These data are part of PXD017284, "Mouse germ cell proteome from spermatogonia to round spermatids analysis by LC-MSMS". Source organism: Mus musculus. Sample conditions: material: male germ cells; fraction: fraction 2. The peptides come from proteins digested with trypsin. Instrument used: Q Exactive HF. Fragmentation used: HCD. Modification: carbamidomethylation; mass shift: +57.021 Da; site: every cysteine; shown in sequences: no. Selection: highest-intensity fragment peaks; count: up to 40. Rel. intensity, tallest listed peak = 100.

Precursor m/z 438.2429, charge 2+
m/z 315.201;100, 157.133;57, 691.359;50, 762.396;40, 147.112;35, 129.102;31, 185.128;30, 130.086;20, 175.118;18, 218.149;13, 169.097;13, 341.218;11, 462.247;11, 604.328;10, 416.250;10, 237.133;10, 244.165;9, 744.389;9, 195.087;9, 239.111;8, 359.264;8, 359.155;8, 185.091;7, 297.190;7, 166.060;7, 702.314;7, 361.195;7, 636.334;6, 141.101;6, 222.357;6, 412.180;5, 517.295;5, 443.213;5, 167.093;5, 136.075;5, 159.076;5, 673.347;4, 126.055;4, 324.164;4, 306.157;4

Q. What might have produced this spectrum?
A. IASSTTPAK
ID confidence: 0.99
Close rivals: nothing close

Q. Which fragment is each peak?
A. 129.10 y1-H2O; 130.09 y1-NH3; 141.10 int PA-CO; 147.11 y1; 157.13 a2; 159.08 int AS; 169.10 int PA; 185.13 b2; 218.15 y2; 244.17 a3; 297.19 y3-H2O; 315.20 y3; 416.25 y4; 517.30 y5; 604.33 y6; 673.35 y7-H2O; 691.36 y7; 744.39 y8-H2O; 762.40 y8

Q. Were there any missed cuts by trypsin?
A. Zero missed sites.